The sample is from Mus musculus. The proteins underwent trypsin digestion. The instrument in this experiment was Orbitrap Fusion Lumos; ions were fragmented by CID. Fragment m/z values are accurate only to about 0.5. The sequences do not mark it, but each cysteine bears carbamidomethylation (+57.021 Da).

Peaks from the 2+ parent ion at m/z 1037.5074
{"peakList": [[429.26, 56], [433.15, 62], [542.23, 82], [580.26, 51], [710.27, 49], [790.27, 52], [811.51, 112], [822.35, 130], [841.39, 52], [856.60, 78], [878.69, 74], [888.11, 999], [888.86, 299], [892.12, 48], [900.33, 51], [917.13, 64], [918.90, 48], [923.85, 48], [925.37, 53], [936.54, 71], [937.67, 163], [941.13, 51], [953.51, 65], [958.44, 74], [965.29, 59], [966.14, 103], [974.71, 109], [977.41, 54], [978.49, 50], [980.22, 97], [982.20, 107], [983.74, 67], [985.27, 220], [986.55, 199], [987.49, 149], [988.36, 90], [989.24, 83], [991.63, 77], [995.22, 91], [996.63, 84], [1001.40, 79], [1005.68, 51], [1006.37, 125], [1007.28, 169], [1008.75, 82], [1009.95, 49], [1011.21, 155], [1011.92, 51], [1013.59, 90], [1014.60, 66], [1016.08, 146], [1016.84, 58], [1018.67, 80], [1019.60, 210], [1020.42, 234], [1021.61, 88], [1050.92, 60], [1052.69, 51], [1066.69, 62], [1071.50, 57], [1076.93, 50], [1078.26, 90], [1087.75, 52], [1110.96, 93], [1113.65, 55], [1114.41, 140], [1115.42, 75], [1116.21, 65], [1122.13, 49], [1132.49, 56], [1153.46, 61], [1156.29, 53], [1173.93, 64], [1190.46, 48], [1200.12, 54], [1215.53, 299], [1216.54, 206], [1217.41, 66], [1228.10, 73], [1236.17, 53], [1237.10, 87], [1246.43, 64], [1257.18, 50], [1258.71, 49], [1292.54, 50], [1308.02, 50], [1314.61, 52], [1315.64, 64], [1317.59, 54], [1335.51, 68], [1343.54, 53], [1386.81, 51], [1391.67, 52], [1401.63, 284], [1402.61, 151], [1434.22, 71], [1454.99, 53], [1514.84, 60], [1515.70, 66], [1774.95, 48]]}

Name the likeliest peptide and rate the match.
1. LSVPYLSVTEYEIM(ox)EER [0.99]

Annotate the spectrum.
888.11 y14(2+); 1215.53 y9; 1401.63 y11; 985.27 y7; 1216.54 y9 13C; 937.67 y15(2+); 1402.61 y11 13C; 1114.41 y8; 822.35 y6; 542.23 b5-H2O; 1115.42 y8 13C; 433.15 y3; 1071.50 b10-H2O; 841.39 b8-H2O; 1314.61 y10; 580.26 y4; 1774.95 y14

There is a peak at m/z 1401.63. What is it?
The peak at m/z 1401.63 is the ion y11, which here means the last 11 residues (SVTEYEIMEER), charge 1+.